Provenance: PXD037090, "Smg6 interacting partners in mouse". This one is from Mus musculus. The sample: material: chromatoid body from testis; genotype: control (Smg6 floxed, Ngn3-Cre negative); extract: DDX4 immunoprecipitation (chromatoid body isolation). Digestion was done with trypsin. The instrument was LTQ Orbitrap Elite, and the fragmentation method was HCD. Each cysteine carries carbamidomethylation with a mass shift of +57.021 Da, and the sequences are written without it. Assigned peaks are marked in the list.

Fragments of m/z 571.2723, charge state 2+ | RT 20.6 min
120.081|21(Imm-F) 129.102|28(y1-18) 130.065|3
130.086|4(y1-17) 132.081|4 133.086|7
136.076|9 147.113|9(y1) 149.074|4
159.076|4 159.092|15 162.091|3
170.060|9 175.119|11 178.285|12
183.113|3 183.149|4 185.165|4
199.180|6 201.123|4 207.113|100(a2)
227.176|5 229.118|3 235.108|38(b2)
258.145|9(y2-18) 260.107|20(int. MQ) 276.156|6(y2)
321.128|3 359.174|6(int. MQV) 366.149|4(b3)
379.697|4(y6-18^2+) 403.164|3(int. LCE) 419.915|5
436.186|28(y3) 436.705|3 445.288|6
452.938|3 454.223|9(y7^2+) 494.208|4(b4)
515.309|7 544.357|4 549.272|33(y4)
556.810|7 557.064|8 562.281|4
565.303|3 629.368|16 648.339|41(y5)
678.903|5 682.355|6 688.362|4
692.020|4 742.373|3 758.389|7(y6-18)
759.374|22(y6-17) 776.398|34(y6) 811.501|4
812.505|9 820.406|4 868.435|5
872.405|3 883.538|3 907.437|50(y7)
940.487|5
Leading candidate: SFMQVLCEK
Estimated confidence: very strong
Mods: only the fixed ones; Formula: C49H80N12O15S2; Precursor mass error: -0.6 ppm; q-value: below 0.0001; Precursor neutral mass: 1140.530 Da; Residues the ladder does not order: S1-F2